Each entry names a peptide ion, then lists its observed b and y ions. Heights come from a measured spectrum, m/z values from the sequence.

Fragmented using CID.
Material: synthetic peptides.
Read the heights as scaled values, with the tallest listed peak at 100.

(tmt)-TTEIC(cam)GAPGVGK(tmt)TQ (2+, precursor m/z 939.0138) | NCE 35
- 331.218, 7.0 <b1>
- 432.266, 4.0 <b2>
- 458.277, 3.0 <y7^2>
- 561.308, 31.0 <b3>
- 602.321, 2.0 <y10^2>
- 605.382, 7.0 <y3>
- 658.863, 3.0 <y11^2>
- 662.403, 23.0 <y4>
- 674.392, 24.0 <b4>
- 723.385, 4.0 <y12^2>
- 761.472, 8.0 <y5>
- 773.908, 5.0 <y13^2>
- 815.455, 34.0 <b12^2>
- 818.493, 10.0 <y6>
- 834.423, 23.0 <b5>
- 865.979, 32.0 <b13^2>
- 891.444, 42.0 <b6>
- 915.546, 100.0 <y7>
- 962.481, 69.0 <b7>
- 986.583, 11.0 <y8>
- 1043.605, 22.0 <y9>
- 1059.534, 2.0 <b8>
- 1116.556, 8.0 <b9>
- 1203.635, 23.0 <y10>
- 1215.624, 14.0 <b10>
- 1272.646, 3.0 <b11>
- 1316.719, 12.0 <y11>
- 1445.762, 4.0 <y12>
- 1546.810, 3.0 <y13>

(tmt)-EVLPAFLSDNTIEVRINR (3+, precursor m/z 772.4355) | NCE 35
- 289.162, 1.0 <y2>
- 329.211, 26.0 <y5^2>
- 359.213, 14.0 <b1>
- 393.733, 1.0 <y6^2>
- 402.246, 6.0 <y3>
- 450.275, 3.0 <y7^2>
- 458.281, 20.0 <b2>
- 558.347, 100.0 <y4>
- 571.365, 36.0 <b3>
- 615.333, 7.0 <y10^2>
- 657.415, 6.0 <y5>
- 668.418, 3.0 <b4>
- 715.392, 6.0 <y12^2>
- 739.455, 32.0 <b5>
- 786.458, 6.0 <y6>
- 788.926, 2.0 <y13^2>
- 824.444, 2.0 <y14^2>
- 872.971, 43.0 <y15^2>
- 886.524, 23.0 <b6>
- 899.542, 3.0 <y7>
- 929.513, 10.0 <y16^2>
- 957.530, 10.0 <b15^2>
- 979.047, 24.0 <y17^2>
- 999.608, 11.0 <b7>
- 1000.590, 7.0 <y8>
- 1014.072, 5.0 <b16^2>
- 1071.094, 40.0 <b17^2>
- 1086.640, 3.0 <b8>
- 1114.633, 6.0 <y9>
- 1201.667, 31.0 <b9>
- 1315.710, 1.0 <b10>
- 1316.692, 2.0 <y11>
- 1658.884, 8.0 <b13>

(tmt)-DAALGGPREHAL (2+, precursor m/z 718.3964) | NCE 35
- 340.198, 5.0 <y3>
- 345.197, 47.5 <b1>
- 416.234, 25.0 <b2>
- 469.241, 5.0 <y4>
- 475.264, 2.5 <y9^2>
- 484.280, 13.7 <b8^2>
- 487.271, 48.8 <b3>
- 546.301, 2.5 <y11^2>
- 548.801, 18.8 <b9^2>
- 600.355, 41.3 <b4>
- 617.331, 88.8 <b10^2>
- 625.342, 2.5 <y5>
- 652.849, 100.0 <b11^2>
- 657.377, 28.8 <b5>
- 722.394, 2.5 <y6>
- 779.416, 18.8 <y7>
- 811.451, 2.5 <b7>
- 836.437, 57.5 <y8>
- 949.521, 35.0 <y9>
- 967.552, 6.2 <b8>
- 1020.559, 25.0 <y10>
- 1091.596, 58.7 <y11>
- 1096.595, 5.0 <b9>

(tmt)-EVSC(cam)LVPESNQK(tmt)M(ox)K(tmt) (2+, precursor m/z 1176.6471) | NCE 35
- 359.213, 1.0 <b1>
- 376.276, 2.0 <y1>
- 458.281, 3.0 <b2>
- 523.311, 2.0 <y2>
- 545.313, 6.0 <b3>
- 705.344, 12.0 <b4>
- 718.403, 7.0 <y8^2>
- 767.937, 2.0 <y9^2>
- 818.428, 35.0 <b5>
- 880.569, 5.0 <y3>
- 904.494, 3.0 <y11^2>
- 915.495, 3.0 <b12^2>
- 917.496, 100.0 <b6>
- 948.010, 7.0 <y12^2>
- 997.544, 9.0 <y13^2>
- 1014.549, 1.0 <b7>
- 1122.671, 39.0 <y5>
- 1143.592, 10.0 <b8>
- 1209.703, 9.0 <y6>
- 1230.624, 3.0 <b9>
- 1344.667, 3.0 <b10>
- 1435.798, 94.0 <y8>
- 1472.725, 3.0 <b11>
- 1534.866, 12.0 <y9>
- 1647.950, 3.0 <y10>
- 1807.981, 1.0 <y11>
- 1829.983, 1.0 <b12>
- 1895.013, 4.0 <y12>
- 1977.019, 2.0 <b13>

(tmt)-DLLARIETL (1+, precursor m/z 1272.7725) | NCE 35
- 458.281, 3.0 <b2>
- 571.365, 6.0 <b3>
- 631.377, 1.0 <y5>
- 642.402, 5.0 <b4>
- 702.414, 1.0 <y6>
- 798.503, 7.0 <b5>
- 815.499, 10.0 <y7>
- 911.588, 3.0 <b6>
- 928.583, 100.0 <y8>
- 1040.630, 22.0 <b7>
- 1141.678, 5.0 <b8>

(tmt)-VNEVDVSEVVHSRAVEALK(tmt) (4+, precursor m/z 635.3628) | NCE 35
- 245.184, 2.0 <y2^2>
- 329.239, 2.0 <b1>
- 345.223, 1.0 <y4^2>
- 376.276, 71.0 <y1>
- 413.917, 10.0 <y9^3>
- 430.276, 4.0 <y6^2>
- 443.282, 15.0 <b2>
- 446.940, 11.0 <y10^3>
- 479.963, 7.0 <y11^3>
- 489.360, 58.0 <y2>
- 508.327, 11.0 <y7^2>
- 522.977, 10.0 <y12^3>
- 551.843, 54.0 <y8^2>
- 560.397, 30.0 <y3>
- 572.324, 24.0 <b3>
- 584.314, 36.0 <b14^3>
- 585.010, 29.0 <y14^3>
- 617.337, 73.0 <b15^3>
- 620.372, 100.0 <y9^2>
- 623.353, 26.0 <y15^3>
- 656.376, 7.0 <y16^3>
- 660.351, 42.0 <b16^3>
- 669.906, 85.0 <y10^2>
- 671.393, 40.0 <b4>
- 684.030, 94.0 <b17^3>
- 689.440, 30.0 <y4>
- 699.390, 13.0 <y17^3>
- 718.883, 13.0 <b11^2>
- 719.441, 65.0 <y11^2>
- 721.725, 53.0 <b18^3>
- 737.404, 22.0 <y18^3>
- 762.399, 6.0 <b12^2>
- 783.962, 34.0 <y12^2>
- 786.419, 60.0 <b5>
- 788.508, 15.0 <y5>
- 827.478, 62.0 <y13^2>
- 840.449, 4.0 <b13^2>
- 859.545, 6.0 <y6>
- 875.968, 13.0 <b14^2>
- 877.012, 8.0 <y14^2>
- 885.488, 17.0 <b6>
- 925.502, 11.0 <b15^2>
- 934.526, 7.0 <y15^2>
- 972.520, 4.0 <b7>
- 990.023, 4.0 <b16^2>
- 1025.542, 5.0 <b17^2>
- 1048.581, 1.0 <y17^2>
- 1082.084, 2.0 <b18^2>
- 1101.562, 12.0 <b8>
- 1102.678, 6.0 <y8>
- 1200.631, 4.0 <b9>
- 1299.699, 4.0 <b10>

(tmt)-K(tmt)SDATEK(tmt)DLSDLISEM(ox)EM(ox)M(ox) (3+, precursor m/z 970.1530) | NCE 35
- 313.089, 2.6 <y2>
- 395.247, 10.4 <b3^2>
- 545.811, 2.6 <b6^2>
- 587.428, 3.9 <b1>
- 589.167, 5.2 <y4>
- 718.209, 1.3 <y5>
- 724.440, 5.2 <b7^2>
- 781.953, 32.5 <b8^2>
- 789.487, 7.8 <b3>
- 805.241, 15.6 <y6>
- 838.495, 7.8 <b9^2>
- 860.524, 5.2 <b4>
- 882.011, 6.5 <b10^2>
- 909.922, 5.2 <y13^2>
- 918.325, 5.2 <y7>
- 939.525, 55.9 <b11^2>
- 996.067, 39.0 <b12^2>
- 1031.409, 5.2 <y8>
- 1052.609, 100.0 <b13^2>
- 1090.615, 2.6 <b6>
- 1096.125, 7.8 <b14^2>
- 1146.436, 2.6 <y9>
- 1160.646, 28.6 <b15^2>
- 1161.516, 5.2 <y18^2>
- 1233.468, 1.3 <y10>
- 1234.164, 14.3 <b16^2>
- 1298.685, 16.9 <b17^2>
- 1346.552, 2.6 <y11>
- 1372.203, 3.9 <b18^2>

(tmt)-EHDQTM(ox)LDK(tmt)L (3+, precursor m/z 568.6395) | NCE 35
- 248.639, 2.3 <b2^2>
- 306.153, 7.0 <b3^2>
- 359.213, 4.7 <b1>
- 370.182, 27.9 <b4^2>
- 420.706, 25.6 <b5^2>
- 432.757, 9.3 <y5^2>
- 483.281, 16.3 <y6^2>
- 489.360, 39.6 <y2>
- 494.224, 62.8 <b6^2>
- 496.272, 16.3 <b2>
- 547.310, 100.0 <y7^2>
- 550.766, 58.1 <b7^2>
- 604.387, 53.5 <y3>
- 608.279, 37.2 <b8^2>
- 611.299, 18.6 <b3>
- 717.471, 51.2 <y4>
- 739.357, 16.3 <b4>
- 840.405, 9.3 <b5>
- 864.506, 14.0 <y5>
- 965.554, 7.0 <y6>

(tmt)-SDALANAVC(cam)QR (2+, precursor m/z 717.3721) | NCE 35
- 303.178, 3.0 <y2>
- 317.202, 10.0 <b1>
- 432.229, 100.0 <b2>
- 463.208, 12.0 <y3>
- 503.266, 24.0 <b3>
- 562.277, 8.0 <y4>
- 616.350, 35.0 <b4>
- 633.314, 11.0 <y5>
- 687.387, 28.0 <b5>
- 747.357, 19.0 <y6>
- 801.430, 20.0 <b6>
- 818.394, 31.0 <y7>
- 872.468, 33.0 <b7>
- 931.478, 19.0 <y8>
- 971.536, 42.0 <b8>
- 1002.515, 93.0 <y9>
- 1117.542, 13.0 <y10>
- 1131.567, 8.0 <b9>
- 1259.625, 10.0 <b10>

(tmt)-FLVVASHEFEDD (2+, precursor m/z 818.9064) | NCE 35
- 249.072, 2.0 <y2>
- 377.239, 5.0 <b1>
- 378.114, 2.0 <y3>
- 396.146, 2.0 <y6^2>
- 475.180, 2.0 <y8^2>
- 490.323, 9.0 <b2>
- 492.297, 15.0 <b7^2>
- 525.183, 4.0 <y4>
- 556.819, 95.0 <b8^2>
- 574.249, 3.0 <y10^2>
- 589.391, 20.0 <b3>
- 630.791, 56.0 <y11^2>
- 654.225, 4.0 <y5>
- 688.460, 27.0 <b4>
- 694.874, 91.0 <b10^2>
- 752.388, 100.0 <b11^2>
- 759.497, 31.0 <b5>
- 791.284, 40.0 <y6>
- 846.529, 27.0 <b6>
- 878.316, 8.0 <y7>
- 949.353, 8.0 <y8>
- 983.588, 8.0 <b7>
- 1048.422, 9.0 <y9>
- 1112.630, 14.0 <b8>
- 1147.490, 3.0 <y10>
- 1259.699, 2.0 <b9>
- 1260.574, 4.0 <y11>
- 1388.741, 2.0 <b10>

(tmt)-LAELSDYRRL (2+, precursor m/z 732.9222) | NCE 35
- 288.203, 4.0 <y2>
- 343.254, 7.0 <b1>
- 414.291, 5.0 <b2>
- 543.334, 19.0 <b3>
- 561.799, 2.0 <y9^2>
- 589.324, 6.0 <b8^2>
- 607.367, 40.0 <y4>
- 656.418, 8.0 <b4>
- 667.375, 100.0 <b9^2>
- 743.450, 3.0 <b5>
- 809.426, 1.0 <y6>
- 858.477, 87.0 <b6>
- 922.510, 6.0 <y7>
- 1021.540, 3.0 <b7>
- 1122.590, 3.0 <y9>
- 1177.641, 7.0 <b8>

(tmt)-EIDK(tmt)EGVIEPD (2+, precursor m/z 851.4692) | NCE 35
- 472.297, 2.0 <b2>
- 537.316, 4.0 <b5^2>
- 565.827, 5.0 <b6^2>
- 587.324, 11.0 <b3>
- 615.824, 19.0 <y9^2>
- 672.366, 26.0 <y10^2>
- 736.424, 100.0 <b9^2>
- 784.950, 10.0 <b10^2>
- 1073.624, 1.0 <b5>
- 1115.615, 7.0 <y8>
- 1229.714, 2.0 <b7>
- 1230.641, 2.0 <y9>
- 1342.798, 3.0 <b8>
- 1343.726, 1.0 <y10>
- 1471.841, 3.0 <b9>

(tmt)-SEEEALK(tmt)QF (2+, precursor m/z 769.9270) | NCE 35
- 317.202, 6.0 <b1>
- 418.266, 5.0 <y5^2>
- 446.245, 15.0 <b2>
- 547.308, 5.0 <y7^2>
- 575.287, 20.0 <b3>
- 623.358, 88.0 <b7^2>
- 651.403, 23.0 <y3>
- 687.387, 100.0 <b8^2>
- 704.330, 30.0 <b4>
- 764.487, 8.0 <y4>
- 775.367, 11.0 <b5>
- 835.524, 25.0 <y5>
- 888.451, 19.0 <b6>
- 964.567, 18.0 <y6>
- 1093.609, 16.0 <y7>
- 1222.652, 7.0 <y8>
- 1245.709, 3.0 <b7>